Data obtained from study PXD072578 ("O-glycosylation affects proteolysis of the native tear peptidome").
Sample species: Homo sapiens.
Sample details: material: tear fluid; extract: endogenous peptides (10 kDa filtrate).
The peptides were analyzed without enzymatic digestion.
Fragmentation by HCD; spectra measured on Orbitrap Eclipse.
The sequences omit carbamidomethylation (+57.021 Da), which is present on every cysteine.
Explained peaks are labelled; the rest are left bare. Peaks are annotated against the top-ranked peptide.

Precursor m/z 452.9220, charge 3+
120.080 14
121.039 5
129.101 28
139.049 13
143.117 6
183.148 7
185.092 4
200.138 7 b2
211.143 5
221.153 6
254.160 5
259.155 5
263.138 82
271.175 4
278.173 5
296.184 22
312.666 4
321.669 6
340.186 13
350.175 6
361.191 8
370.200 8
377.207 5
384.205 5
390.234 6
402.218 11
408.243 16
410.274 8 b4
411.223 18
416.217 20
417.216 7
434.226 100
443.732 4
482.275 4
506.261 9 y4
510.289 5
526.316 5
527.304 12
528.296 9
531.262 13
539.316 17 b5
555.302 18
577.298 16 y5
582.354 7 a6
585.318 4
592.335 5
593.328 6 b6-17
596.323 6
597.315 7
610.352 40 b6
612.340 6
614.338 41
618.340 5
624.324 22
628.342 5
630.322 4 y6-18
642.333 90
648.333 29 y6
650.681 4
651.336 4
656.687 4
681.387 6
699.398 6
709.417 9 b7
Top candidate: KAPLEAVAAKMEV
Assignment confidence: firm, 99%
Intensity explained: 17%
Bond coverage: 7 of 12
Neutral mass: 1355.744 Da